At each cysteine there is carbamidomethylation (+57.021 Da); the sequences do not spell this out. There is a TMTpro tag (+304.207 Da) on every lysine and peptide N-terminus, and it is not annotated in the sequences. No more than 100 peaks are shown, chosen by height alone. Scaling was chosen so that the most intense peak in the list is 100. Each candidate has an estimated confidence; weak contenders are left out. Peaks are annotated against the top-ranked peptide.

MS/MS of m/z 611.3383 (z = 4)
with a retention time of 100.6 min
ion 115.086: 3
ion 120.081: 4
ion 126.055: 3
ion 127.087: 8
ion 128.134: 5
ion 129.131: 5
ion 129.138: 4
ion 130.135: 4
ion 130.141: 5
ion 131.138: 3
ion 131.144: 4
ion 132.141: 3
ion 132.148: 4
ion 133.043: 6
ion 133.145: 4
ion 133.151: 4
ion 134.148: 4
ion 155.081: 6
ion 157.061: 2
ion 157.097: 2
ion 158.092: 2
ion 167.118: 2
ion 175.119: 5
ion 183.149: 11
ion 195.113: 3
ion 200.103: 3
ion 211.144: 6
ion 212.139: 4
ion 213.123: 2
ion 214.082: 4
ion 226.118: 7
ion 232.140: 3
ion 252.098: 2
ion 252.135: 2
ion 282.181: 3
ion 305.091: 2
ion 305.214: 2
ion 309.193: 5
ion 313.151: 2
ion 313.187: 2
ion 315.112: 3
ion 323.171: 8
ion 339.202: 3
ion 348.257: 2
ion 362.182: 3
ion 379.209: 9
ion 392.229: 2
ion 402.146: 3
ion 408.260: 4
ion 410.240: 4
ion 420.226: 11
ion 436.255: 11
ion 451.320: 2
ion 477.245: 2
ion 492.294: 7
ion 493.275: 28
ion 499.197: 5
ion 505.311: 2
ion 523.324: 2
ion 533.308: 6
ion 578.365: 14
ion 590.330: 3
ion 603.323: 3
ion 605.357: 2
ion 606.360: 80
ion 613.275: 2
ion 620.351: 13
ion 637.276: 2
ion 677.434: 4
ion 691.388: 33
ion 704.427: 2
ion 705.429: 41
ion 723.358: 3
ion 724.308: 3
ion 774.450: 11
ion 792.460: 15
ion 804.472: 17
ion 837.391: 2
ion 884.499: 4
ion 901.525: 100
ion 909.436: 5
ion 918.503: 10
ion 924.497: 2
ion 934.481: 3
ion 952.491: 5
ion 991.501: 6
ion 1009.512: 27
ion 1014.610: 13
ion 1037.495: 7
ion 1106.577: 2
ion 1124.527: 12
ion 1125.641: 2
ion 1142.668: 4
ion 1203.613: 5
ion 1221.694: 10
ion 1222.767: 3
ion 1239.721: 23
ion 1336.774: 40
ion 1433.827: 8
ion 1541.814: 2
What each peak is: 175.119 [y1 +R]; 232.140 [y2 +G]; 379.209 [y3 +F]; 492.294 [y4 +I]; 620.351 [y5 +Q]; 691.388 [y6 +A]; 804.472 [y7 +L]; 901.525 [y8 +P]; 1014.610 [y9 +L]; 1142.668 [y10 +Q]; 1239.721 [y11 +P]; 1336.774 [y12 +P]; 1433.827 [y13 +P]; 436.255 [b1 +M]; 493.275 [b2 +G]; 606.360 [b3 +L]; 705.429 [b4 +V]; 792.460 [b5 +S]; 952.491 [b6 +C]; 1009.512 [b7 +G]; 1203.613 [b9 +PP]; 1541.814 [b12 +PQL]; 158.092 [y1-17]; 362.182 [y3-17]; 603.323 [y5-17]; 884.499 [y8-17]; 1125.641 [y10-17]; 774.450 [b5-18]; 934.481 [b6-18]; 991.501 [b7-18]; 408.260 [a1]; 578.365 [a3]; 677.434 [a4]; 924.497 [a6]; 127.087 [GP-28 internal]; 155.081 [GP internal]; 167.118 [PP-28 internal]; 183.149 [LP-28 internal]; 195.113 [PP internal]; 200.103 [AQ internal]; 211.144 [LP internal]; 226.118 [PQ internal]; 252.135 [GPP internal]; 282.181 [PLA internal]; 305.091 [SCG internal]; 313.187 [LAQ internal]; 315.112 [CGP internal]; 323.171 [PPQ internal]; 339.202 [PQL internal]; 402.146 [SCGP internal]; 410.240 [PLAQ internal]; 420.226 [PPPQ internal]; 523.324 [PLAQI internal]; 533.308 [PPPQL internal]; 120.081 [imm. F]; 133.043 [imm. C(cam)]; 305.214 [whole tag]; 128.134 [reporter ion]; 129.131 [reporter ion]; 129.138 [reporter ion]; 130.135 [reporter ion]; 130.141 [reporter ion]; 131.138 [reporter ion]; 131.144 [reporter ion]; 132.141 [reporter ion]; 132.148 [reporter ion]; 133.145 [reporter ion]; 133.151 [reporter ion]; 134.148 [reporter ion]
Ranked matches:
#1 MGLVSCGPPPQLPLAQIFGR - 99%
Cleavages seen: 19 of 19
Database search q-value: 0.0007
Protein: Brevican core protein (Bcan, P55068)
Measured neutral mass: 2441.324 Da
Order not fixed by the main ion series: none

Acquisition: The material is from Rattus norvegicus. Conditions of this sample: material: hippocampus; time: aged (70 weeks old at start); tmt mix: ethanol gavage and water gavage rats; fraction: 2. The protease here was trypsin. The peptides were measured on Q Exactive HF.